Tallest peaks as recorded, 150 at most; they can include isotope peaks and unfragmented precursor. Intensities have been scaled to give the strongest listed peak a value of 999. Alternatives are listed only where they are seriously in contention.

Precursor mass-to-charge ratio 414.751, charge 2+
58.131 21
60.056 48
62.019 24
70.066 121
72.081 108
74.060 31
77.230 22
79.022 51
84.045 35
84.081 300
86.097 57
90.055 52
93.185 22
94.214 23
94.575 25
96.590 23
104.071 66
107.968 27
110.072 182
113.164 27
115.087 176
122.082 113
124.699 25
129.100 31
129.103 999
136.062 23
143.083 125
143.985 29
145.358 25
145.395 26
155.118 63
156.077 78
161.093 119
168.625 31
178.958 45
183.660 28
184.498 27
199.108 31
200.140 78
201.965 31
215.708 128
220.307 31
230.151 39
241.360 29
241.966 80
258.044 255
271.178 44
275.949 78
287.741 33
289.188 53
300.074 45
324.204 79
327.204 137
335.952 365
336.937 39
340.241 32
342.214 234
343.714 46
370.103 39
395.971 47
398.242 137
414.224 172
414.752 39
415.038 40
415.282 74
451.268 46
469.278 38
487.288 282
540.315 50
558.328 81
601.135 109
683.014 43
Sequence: AAKAPTKAA, probability 0.99
Formula: C36H65N11O11
Explained intensity: 34%
Bond coverage: 6 of 8
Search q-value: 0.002
Source protein: Large ribosomal subunit protein eL24 (RPL24, P83731)
Protein's organism: Homo sapiens
Neutral mass: 827.487 Da
Fragment matches: 70.066 = P immonium, 74.060 = T immonium, 84.081 = K-NH3 immonium, 90.055 = y1, 115.087 = a2, 143.083 = b2, 161.093 = y2, 271.178 = b3, 289.188 = y3, 324.204 = b4-H2O, 327.204 = internal-PTK, 342.214 = b4, 343.714 = y7 2+, 398.242 = internal-KAPT, 414.752 = p 2+, 469.278 = y5-H2O, 487.288 = y5, 540.315 = b6, 558.328 = y6

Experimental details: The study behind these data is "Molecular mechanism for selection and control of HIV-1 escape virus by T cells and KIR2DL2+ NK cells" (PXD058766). Species listed for the study: Homo sapiens and Human immunodeficiency virus 1. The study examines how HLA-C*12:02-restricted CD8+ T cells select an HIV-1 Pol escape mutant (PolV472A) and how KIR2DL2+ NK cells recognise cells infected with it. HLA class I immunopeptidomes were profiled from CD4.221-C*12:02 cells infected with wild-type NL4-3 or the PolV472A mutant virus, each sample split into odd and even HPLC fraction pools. Sample conditions: strain: CD4.221-C*12:02; material: B lymphoblastoid cells; treatment: HIV-1 NL4-3 PolV472A infection; genotype: virus Pol V472A mutant; time: 3 days post infection; extract: HLA class I peptides (W6/32 immunoprecipitation); fraction: odd fraction pool. No protease digestion was performed before the peptides were measured. Instrument for these spectra: Q Exactive HF.